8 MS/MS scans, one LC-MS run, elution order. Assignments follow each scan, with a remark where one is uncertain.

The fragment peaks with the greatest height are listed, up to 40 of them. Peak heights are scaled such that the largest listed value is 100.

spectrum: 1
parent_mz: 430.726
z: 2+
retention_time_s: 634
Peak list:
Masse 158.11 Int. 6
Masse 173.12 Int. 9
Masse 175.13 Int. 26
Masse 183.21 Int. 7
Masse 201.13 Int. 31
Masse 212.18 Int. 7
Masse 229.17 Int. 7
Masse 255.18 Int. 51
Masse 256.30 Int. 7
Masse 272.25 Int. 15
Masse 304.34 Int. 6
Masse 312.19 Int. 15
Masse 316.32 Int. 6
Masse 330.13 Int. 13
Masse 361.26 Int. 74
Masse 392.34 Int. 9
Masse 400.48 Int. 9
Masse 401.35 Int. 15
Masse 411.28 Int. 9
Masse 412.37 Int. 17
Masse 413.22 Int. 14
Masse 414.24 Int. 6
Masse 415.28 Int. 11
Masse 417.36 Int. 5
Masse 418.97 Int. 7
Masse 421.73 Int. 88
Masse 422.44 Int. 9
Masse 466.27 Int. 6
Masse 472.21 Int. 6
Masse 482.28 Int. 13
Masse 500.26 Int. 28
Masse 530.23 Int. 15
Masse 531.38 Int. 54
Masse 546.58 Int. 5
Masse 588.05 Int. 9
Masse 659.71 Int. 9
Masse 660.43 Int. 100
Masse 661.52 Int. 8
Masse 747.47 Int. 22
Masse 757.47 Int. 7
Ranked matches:
1) LSEVAGER: 0.90
Peak identities: 660.43 y6, 421.73 prec-H2O++, 361.26 y3, 531.38 y5, 201.13 b2, 500.26 b5, 175.13 y1, 747.47 y7, 312.19 b3-H2O, 482.28 b5-H2O, 330.13 b3, 415.28 y4-NH3, 411.28 b4-H2O, 173.12 a2, 661.52 y6 13C, 183.21 b2-H2O, 304.34 y2, 158.11 y1-NH3

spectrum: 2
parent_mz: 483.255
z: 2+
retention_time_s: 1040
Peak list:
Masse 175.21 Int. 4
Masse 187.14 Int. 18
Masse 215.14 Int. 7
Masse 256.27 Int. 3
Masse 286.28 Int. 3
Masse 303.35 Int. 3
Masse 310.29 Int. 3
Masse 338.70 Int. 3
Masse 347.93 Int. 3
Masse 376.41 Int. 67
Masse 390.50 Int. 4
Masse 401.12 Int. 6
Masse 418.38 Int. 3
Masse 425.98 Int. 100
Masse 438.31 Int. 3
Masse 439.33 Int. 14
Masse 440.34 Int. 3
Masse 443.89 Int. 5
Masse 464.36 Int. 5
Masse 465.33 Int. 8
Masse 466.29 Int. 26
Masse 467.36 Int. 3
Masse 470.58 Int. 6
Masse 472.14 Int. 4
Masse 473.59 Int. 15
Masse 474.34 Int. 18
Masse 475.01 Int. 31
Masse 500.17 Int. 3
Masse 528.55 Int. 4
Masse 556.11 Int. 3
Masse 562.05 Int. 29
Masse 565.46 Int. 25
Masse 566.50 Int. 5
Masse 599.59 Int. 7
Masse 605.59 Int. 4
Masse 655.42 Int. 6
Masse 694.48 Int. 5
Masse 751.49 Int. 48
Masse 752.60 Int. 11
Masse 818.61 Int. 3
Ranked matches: none found

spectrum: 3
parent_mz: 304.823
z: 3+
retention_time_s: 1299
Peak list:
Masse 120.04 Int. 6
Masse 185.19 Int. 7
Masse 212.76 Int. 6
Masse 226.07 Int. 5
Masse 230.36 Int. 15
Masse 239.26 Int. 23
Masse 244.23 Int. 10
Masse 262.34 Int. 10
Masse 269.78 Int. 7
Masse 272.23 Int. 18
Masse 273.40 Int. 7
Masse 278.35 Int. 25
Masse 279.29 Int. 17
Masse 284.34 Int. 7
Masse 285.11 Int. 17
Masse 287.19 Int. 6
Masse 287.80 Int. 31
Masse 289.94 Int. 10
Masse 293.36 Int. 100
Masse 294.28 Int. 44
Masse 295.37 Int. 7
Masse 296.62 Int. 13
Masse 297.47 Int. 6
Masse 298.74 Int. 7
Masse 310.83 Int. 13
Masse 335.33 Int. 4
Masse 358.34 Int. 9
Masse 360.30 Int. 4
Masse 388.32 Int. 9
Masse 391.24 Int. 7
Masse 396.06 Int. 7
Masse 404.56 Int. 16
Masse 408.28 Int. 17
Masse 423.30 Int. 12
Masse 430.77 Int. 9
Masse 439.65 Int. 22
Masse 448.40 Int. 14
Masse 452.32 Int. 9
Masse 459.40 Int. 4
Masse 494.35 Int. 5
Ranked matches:
1) DKNFNFK: 0.55
2) something unlisted: 0.45
Peak identities: 278.35 y4++, 408.28 y3, 244.23 b2, 358.34 b3, 120.04 immonium F, 335.33 y5++

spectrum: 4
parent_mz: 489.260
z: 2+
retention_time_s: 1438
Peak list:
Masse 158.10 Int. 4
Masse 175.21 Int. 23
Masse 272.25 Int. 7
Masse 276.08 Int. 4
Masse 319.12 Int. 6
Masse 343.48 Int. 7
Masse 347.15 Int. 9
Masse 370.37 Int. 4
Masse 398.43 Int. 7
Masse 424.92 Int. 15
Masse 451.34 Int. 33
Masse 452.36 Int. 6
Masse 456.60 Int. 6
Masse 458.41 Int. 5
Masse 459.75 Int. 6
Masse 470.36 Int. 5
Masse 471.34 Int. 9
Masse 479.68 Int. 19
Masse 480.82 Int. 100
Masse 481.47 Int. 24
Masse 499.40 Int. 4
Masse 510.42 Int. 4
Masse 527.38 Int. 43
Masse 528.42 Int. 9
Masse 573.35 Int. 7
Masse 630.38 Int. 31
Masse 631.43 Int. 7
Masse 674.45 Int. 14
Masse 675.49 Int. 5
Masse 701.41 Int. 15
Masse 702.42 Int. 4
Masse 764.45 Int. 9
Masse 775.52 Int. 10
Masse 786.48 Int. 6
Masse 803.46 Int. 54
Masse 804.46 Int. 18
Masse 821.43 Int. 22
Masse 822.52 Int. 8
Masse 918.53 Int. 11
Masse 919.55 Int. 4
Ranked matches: not identified

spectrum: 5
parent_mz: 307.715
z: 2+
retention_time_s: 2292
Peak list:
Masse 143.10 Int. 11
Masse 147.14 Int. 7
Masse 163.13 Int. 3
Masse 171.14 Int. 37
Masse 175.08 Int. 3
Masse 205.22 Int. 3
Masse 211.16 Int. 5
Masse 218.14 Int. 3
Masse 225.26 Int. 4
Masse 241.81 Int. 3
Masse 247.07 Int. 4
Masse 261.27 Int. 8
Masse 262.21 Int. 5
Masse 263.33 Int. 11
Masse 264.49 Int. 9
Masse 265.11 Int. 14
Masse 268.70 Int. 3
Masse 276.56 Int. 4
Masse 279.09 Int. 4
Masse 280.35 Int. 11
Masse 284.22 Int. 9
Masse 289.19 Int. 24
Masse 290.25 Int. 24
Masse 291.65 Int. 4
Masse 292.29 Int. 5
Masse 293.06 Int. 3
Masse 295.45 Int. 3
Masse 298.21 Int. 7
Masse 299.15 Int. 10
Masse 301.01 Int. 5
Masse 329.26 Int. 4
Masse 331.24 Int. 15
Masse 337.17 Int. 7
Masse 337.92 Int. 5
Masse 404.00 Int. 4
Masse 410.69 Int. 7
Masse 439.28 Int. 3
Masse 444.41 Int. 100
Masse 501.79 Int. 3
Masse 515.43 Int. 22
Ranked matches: no confident match

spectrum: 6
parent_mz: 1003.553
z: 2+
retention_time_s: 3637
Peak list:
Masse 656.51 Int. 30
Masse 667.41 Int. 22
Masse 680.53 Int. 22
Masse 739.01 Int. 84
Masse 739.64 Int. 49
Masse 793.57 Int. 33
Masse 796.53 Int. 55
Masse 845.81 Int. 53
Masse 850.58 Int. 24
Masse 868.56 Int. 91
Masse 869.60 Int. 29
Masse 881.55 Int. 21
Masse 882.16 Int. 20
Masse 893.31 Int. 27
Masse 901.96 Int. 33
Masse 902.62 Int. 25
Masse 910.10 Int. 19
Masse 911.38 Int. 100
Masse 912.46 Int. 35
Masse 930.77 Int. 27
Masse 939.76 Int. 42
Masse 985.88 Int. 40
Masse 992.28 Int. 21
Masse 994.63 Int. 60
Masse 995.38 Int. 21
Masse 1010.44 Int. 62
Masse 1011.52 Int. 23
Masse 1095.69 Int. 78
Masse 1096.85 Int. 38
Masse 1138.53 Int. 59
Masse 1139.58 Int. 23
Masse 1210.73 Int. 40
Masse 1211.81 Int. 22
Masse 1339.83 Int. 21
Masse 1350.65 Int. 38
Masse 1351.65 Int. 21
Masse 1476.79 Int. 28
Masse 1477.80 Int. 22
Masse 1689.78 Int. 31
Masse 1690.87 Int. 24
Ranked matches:
1) MLAVDHEDVKPDILILGK: 0.99
Peak identities: 911.38 b8, 868.56 y8, 739.01 y13++, 1095.69 y10, 1010.44 b9, 994.63 prec-H2O++, 1138.53 b10, 796.53 y14++ or b7, 845.81 y15++ or b15++, 1210.73 y11, 1096.85 y10 13C, 1350.65 b12, 912.46 b8 13C, 901.96 b16++, 1689.78 b15, 656.51 y6, 869.60 y8 13C, 1476.79 y13, 893.31 b8-H2O, 930.77 b17++, 850.58 y8-H2O, 1139.58 b10 13C, 1011.52 b9 13C, 1477.80 y13 13C, 667.41 b6, 1211.81 y11 13C, 881.55 y16++, 995.38 prec-NH3++, 1339.83 y12, 1351.65 b12 13C

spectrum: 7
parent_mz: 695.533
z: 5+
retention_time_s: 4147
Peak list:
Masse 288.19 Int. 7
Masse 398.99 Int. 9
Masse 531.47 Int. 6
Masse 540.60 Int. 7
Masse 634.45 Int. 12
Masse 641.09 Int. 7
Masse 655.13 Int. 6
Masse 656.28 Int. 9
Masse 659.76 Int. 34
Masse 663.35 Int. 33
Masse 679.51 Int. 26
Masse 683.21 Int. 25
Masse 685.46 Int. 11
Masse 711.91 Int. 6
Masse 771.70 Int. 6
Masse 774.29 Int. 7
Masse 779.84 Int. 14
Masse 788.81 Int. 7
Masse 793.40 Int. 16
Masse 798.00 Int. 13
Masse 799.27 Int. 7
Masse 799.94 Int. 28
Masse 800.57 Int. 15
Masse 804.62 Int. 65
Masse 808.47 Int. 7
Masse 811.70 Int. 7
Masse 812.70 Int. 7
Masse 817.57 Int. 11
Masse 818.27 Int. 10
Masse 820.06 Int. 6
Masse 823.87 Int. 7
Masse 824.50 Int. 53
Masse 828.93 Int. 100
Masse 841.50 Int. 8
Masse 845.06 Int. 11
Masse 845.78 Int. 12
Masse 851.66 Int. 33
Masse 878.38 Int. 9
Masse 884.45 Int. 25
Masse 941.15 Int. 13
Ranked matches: none found

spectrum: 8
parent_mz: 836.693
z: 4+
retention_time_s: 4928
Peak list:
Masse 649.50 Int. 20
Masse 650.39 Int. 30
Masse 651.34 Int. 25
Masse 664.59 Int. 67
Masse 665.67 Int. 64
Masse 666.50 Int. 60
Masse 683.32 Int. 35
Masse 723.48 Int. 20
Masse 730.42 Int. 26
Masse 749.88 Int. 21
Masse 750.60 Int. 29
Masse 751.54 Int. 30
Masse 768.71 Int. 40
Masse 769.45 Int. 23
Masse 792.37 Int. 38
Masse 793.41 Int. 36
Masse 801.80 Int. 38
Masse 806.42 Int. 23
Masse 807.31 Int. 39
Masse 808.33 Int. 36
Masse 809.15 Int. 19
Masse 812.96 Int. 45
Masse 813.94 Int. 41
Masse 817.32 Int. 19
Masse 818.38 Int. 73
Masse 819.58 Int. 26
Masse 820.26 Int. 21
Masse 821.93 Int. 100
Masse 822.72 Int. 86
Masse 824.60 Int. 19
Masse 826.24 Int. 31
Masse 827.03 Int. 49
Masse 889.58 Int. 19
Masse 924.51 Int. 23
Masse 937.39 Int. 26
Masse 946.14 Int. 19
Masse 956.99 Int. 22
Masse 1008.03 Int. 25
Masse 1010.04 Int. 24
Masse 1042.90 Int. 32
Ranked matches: no confident match

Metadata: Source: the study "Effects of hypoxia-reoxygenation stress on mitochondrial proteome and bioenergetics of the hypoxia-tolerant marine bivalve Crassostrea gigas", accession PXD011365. Sample from Magallana gigas. Recorded for this sample: material: gill mitochondria. The protein sample was treated with trypsin for digestion. Fragment ions were generated by CID. Fragment tolerance: 0.5 m/z.